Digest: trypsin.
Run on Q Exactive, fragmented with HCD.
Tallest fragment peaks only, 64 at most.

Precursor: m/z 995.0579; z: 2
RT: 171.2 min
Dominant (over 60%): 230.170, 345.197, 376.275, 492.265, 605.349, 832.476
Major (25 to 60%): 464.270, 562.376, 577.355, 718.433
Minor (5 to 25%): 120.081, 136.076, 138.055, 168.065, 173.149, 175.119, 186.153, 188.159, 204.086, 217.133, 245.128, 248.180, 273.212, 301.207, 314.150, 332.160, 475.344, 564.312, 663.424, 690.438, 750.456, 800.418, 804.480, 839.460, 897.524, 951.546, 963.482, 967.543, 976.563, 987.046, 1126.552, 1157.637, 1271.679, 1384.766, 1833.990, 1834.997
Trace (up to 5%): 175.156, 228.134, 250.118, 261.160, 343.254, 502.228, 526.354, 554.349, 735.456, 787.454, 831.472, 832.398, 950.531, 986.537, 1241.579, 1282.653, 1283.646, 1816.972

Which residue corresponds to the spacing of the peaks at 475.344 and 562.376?
A difference of 87.032 is observed; it matches serine (S), residue mass 87.032.

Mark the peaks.
376.275,y1 +K(+229.16)
475.344,y2 +V
562.376,y3 +S
663.424,y4 +T
750.456,y5 +S
897.524,y6 +F
1157.637,y8 +YP
1271.679,y9 +N
1384.766,y10 +L
345.197,b1 +(+229.16)-D
492.265,b2 +F
605.349,b3 +L
718.433,b4 +L
832.476,b5 +N
976.563,y7-H2O
464.270,a2
577.355,a3
690.438,a4
804.480,a5
986.537,prec-NH3^2+
217.133,PF-CO internal
228.134,LN internal
245.128,PF internal
261.160,FL internal
314.150,PFS-H2O internal
332.160,PFS internal
120.081,Imm-F
136.076,Imm-Y
230.170,intact tag

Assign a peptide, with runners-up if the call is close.
(+229.16)-DFLLNYPFSTSVK(+229.16)
Posterior probability: 99%

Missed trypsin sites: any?
No, none.

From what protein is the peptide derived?
Serine protease 23 (PRSS23, O95084), residues 143 to 155.

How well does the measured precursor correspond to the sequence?
Calc. m/z 995.0585, error -0.6 ppm.